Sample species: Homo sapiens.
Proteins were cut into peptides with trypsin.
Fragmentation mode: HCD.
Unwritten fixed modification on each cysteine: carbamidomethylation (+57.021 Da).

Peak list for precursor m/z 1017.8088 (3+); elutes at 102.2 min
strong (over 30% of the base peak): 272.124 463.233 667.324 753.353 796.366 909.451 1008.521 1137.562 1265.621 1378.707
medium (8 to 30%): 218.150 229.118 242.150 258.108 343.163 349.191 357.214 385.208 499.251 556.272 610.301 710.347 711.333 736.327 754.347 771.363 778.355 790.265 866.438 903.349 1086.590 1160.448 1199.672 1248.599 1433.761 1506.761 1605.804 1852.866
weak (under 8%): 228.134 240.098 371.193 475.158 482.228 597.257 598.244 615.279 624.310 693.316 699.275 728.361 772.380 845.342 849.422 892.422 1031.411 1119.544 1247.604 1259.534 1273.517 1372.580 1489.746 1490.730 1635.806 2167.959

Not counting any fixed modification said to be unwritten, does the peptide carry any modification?
Yep: carbamylation on the N-terminus.

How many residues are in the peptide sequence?
Length: 27 residues.

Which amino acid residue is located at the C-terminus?
Lysine, K.

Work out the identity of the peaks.
218.15: y_2 +AK
349.19: y_3 +M
463.23: y_4 +N
610.30: y_5 +F
667.32: y_6 +G
796.37: y_7 +E
909.45: y_8 +L
1008.52: y_9 +V
1137.56: y_10 +E
1265.62: y_11 +Q
1378.71: y_12 +L
1506.76: y_13 +Q
1635.81: y_14 +E
1852.87: y_16 +GC
2167.96: y_19 +GEE
272.12: b_2 +[Carbamyl]-LD
385.21: b_3 +L
499.25: b_4 +N
556.27: b_5 +G
771.36: b_7 +NT
778.36: y_7-H2O
892.42: y_8-NH3
1119.54: y_10-H2O
1247.60: y_11-H2O
1248.60: y_11-NH3
624.31: y_11-H2O++
1489.75: y_13-NH3
482.23: b_4-NH3
753.35: b_7-H2O
866.44: b_8-H2O
357.21: a_3
228.13: int(LN)
229.12: int(DL)
240.10: int(EQ-H2O)
242.15: int(QL)
258.11: int(EQ)
343.16: int(DLN)
371.19: int(EQL)
475.16: int(GCEQ)

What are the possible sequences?
[Carbamyl]-LDLNGNTLGEEGCEQLQEVLEGFNMAK
Match confidence: confident, 99%
Other possibilities: none found

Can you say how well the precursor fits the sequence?
Calculation gives m/z 1017.8060, hence an error of +2.8 ppm.

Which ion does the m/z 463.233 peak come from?
Assignment for m/z 463.233: y_4, i.e. the last 4 residues (NMAK), charge 1+.

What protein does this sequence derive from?
Ran GTPase-activating protein 1 (RANGAP1, P46060), residues 326 to 352.

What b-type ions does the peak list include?
b2, b3, b4, b5 and b7.